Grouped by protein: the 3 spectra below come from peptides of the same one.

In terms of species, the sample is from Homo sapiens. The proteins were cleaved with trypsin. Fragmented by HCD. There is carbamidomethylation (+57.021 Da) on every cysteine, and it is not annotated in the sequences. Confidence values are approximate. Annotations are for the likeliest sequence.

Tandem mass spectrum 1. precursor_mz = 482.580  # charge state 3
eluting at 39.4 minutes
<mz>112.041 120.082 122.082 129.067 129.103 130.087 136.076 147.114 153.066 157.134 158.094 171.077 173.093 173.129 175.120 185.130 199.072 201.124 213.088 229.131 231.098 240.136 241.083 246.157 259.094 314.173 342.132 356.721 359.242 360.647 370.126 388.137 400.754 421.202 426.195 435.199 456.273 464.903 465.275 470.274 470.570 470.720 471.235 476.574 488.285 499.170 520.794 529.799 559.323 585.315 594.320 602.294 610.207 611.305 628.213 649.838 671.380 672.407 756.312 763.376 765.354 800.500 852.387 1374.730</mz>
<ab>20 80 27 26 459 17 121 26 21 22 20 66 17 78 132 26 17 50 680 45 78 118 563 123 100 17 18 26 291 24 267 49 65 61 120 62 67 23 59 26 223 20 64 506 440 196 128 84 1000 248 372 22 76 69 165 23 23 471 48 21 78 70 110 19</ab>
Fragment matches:
175.120	y1 +R
246.157	y2 +A
359.242	y3 +L
488.285	y4 +E
559.323	y5 +A
672.407	y6 +L
800.500	y7 +K
400.754	y7(2+)
465.275	y8(2+) +E
529.799	y9(2+) +E
594.320	y10(2+) +E
259.094	b2 +[+42.0106]-SE
388.137	b3 +E
158.094	y1-17
229.131	y2-17
470.274	y4-18
456.273	y8-18(2+)
520.794	y9-18(2+)
585.315	y10-18(2+)
649.838	y11-18(2+)
241.083	b2-18
370.126	b3-18
499.170	b4-18
628.213	b5-18
756.312	b6-18
435.199	b7-18(2+)
470.720	b8-18(2+)
231.098	a2
476.574	precursor-18(3+)
157.134	internal LA-28
185.130	internal LA
314.173	internal LAE
Proposed peptide: [+42.0106]-SEEEEKLAELAR
Match probability: 0.99
Runners-up: none

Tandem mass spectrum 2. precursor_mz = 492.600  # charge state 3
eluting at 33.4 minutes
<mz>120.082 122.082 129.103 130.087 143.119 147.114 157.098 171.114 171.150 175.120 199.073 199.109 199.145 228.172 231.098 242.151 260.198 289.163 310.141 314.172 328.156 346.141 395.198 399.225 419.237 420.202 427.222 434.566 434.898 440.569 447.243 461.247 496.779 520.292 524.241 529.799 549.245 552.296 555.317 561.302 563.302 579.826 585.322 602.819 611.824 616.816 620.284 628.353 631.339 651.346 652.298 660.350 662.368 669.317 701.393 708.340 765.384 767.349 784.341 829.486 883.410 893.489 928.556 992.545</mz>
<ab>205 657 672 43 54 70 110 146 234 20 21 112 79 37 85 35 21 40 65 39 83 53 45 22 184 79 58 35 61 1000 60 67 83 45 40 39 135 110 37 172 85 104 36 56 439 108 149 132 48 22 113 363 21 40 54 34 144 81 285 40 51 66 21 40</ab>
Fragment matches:
147.114	y1 +K
395.198	y3 +M[+15.9949]T
524.241	y4 +E
652.298	y5 +Q
765.384	y6 +I
893.489	y7 +K
447.243	y7(2+)
992.545	y8 +V
496.779	y8(2+)
561.302	y9(2+) +E
611.824	y10(2+) +T
660.350	y11(2+) +P
440.569	y11(3+)
157.098	b2 +GV
130.087	y1-17
829.486	y7-64
928.556	y8-64
552.296	y9-18(2+)
579.826	y10-64(2+)
602.819	y10-18(2+)
628.353	y11-64(2+)
651.346	y11-18(2+)
129.103	a2
427.222	internal VPTE
555.317	internal PTEVK
Proposed peptide: GVPTEVKIQEM[+15.9949]TK
Match probability: 0.99
Runners-up: none

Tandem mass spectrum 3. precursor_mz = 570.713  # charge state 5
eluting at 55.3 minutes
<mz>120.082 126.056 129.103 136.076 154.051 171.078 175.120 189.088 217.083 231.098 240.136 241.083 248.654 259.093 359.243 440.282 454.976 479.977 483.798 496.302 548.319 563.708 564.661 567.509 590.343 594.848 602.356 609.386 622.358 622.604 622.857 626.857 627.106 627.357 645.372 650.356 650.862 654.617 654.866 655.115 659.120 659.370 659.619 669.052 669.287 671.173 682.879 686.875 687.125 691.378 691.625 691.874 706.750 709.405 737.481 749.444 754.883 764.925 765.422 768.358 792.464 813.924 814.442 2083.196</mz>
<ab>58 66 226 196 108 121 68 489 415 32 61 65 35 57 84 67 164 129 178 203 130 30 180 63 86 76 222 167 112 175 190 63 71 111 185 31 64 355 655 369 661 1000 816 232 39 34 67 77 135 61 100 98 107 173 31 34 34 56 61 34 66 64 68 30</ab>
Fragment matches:
175.120	y1 +R
359.243	y3 +AL
496.302	y4 +H
248.654	y4(2+)
609.386	y5 +L
737.481	y6 +K
440.282	y8(2+) +AA
483.798	y9(2+) +S
548.319	y10(2+) +E
564.661	y15(3+)
602.356	y16(3+) +L
645.372	y17(3+) +E
669.052	y18(3+) +A
706.750	y19(3+) +L
749.444	y20(3+) +K
792.464	y21(3+) +E
217.083	b2 +SE
813.924	b14(2+)
189.088	a2
Proposed peptide: SEEEEKLAELARQLQESAAKLHALR
Match probability: 0.99
Runners-up: none

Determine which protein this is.
HAUS augmin-like complex subunit 7 (HAUS7, Q99871).

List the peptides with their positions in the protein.
GVPTEVKIQEMTK (89-101), SEEEEKLAELAR (209-220), SEEEEKLAELARQLQESAAKLHALR (209-233).

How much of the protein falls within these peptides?
Sequence coverage is 11% (38 of 358 residues).